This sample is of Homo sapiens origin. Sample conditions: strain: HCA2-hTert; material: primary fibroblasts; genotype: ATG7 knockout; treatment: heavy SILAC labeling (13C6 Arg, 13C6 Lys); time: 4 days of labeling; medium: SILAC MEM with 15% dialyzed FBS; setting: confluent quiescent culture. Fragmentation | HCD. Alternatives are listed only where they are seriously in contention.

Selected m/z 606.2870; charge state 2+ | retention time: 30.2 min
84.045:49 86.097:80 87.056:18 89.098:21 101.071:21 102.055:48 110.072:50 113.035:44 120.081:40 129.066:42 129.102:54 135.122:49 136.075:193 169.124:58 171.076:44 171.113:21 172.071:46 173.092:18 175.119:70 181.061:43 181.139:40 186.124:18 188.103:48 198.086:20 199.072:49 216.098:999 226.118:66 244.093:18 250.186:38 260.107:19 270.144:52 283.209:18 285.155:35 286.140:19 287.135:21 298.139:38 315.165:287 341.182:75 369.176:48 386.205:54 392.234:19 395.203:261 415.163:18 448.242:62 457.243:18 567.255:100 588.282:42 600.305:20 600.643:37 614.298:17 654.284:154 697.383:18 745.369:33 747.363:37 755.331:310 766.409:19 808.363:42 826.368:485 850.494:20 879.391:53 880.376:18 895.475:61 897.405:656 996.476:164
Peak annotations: {"175.119": "y1", "395.203": "y3", "567.255": "y5", "654.284": "y6", "755.331": "y7", "826.368": "y8", "897.405": "y9", "996.476": "y10", "216.098": "b2", "315.165": "b3", "386.205": "b4", "457.243": "b5", "808.363": "y8-H2O", "879.391": "y9-H2O", "880.376": "y9-NH3", "198.086": "b2-H2O", "199.072": "b2-NH3", "298.139": "b3-NH3", "369.176": "b4-NH3", "188.103": "a2", "171.113": "internal VA", "173.092": "internal AT", "285.155": "internal NVA", "87.056": "imm. N", "136.075": "imm. Y"}
Peptide candidates:
1. TNVAATSGDGYR - 99%
Modifications: none; Chemical formula: C49H78N16O20; Theoretical neutral mass: 1210.5578 Da; Bond coverage: 8 of 11; Protein: Prolyl 3-hydroxylase 1 (P3H1, Q32P28); Observed mass: 1210.559 Da